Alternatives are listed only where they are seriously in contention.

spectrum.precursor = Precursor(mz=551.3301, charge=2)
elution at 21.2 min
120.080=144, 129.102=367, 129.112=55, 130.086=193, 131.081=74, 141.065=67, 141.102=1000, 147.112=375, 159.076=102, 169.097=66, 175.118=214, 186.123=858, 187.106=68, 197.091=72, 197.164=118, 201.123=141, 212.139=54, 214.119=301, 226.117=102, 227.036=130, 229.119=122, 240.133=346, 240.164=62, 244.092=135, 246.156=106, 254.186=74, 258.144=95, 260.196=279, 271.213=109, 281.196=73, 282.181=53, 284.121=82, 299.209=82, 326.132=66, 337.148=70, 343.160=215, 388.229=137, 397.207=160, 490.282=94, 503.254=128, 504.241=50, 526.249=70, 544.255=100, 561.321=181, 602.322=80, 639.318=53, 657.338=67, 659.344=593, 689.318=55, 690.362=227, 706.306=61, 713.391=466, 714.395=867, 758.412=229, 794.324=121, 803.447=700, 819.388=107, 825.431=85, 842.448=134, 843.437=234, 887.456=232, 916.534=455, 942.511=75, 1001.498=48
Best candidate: [Carbamidomethyl]-KLLEATELK
Estimated confidence: more likely than not, 70%
Other possibilities: K[Carbamidomethyl]LLEATELK (less likely, 15%)
Taxon: Homo sapiens
Peak labels (top candidate):
* 129.102 = y1-H2O
* 130.086 = y1-NH3
* 147.112 = y1
* 186.123 = b1
* 260.196 = y2
* 271.213 = a2
* 281.196 = b2-H2O
* 282.181 = b2-NH3
* 299.209 = b2
* 490.282 = y4
* 561.321 = y5
* 690.362 = y6
* 803.447 = y7
* 825.431 = b7-NH3
* 842.448 = b7
* 916.534 = y8

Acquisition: Sampled organism(s): Homo sapiens. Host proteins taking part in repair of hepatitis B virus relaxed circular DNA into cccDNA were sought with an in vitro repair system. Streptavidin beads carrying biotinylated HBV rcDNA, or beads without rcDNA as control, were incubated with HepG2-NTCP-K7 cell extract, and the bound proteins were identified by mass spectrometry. Conditions of this sample: strain: HepG2-NTCP-K7; material: cell extract; time: 5 min; extract: streptavidin bead pull-down, urea elution. Enzyme: trypsin. Note that the data were acquired on Orbitrap Exploris 480 with HCD fragmentation.